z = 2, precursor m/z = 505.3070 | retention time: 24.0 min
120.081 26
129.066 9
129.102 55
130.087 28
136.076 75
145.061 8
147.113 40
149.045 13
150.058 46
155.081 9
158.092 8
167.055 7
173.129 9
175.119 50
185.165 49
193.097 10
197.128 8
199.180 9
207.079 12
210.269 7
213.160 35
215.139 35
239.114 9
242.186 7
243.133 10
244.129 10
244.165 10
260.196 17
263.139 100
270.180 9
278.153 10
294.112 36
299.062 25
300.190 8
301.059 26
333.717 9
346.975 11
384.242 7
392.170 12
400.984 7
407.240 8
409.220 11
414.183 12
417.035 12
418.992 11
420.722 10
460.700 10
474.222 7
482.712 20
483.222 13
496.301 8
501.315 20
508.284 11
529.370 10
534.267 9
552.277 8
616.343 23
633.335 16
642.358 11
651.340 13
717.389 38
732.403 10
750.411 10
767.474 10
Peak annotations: 129.10: y1-H2O; 130.09: y1-NH3; 147.11: y1; 215.14: a2; 242.19: y2-H2O; 243.13: b2; 260.20: y2; 270.18: internal-AVV; 333.72: y6++; 384.24: y7++; 407.24: internal-HAVV; 409.22: internal-THAV; 496.30: prec-H2O++; 529.37: y5; 534.27: b5-H2O; 552.28: b5; 633.34: b6-H2O; 651.34: b6; 732.40: b7-H2O; 750.41: b7; 767.47: y7
Ranked matches:
1. EITHAVVIK (prob. 99%)
Formula: C46H80N12O13 | Precursor mass error: +2.6 ppm | Intensity explained: 28% | Bond coverage: 7 of 8 | Observed mass: 1008.599 Da | Residues the ladder does not order: E1-I2

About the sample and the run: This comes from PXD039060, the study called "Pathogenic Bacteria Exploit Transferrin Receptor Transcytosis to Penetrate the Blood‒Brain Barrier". Species: Homo sapiens. The sample: strain: HBMEC (human brain microvascular endothelial cells). The proteins underwent trypsin digestion. Acquisition details: instrument Q Exactive HF, fragmentation HCD.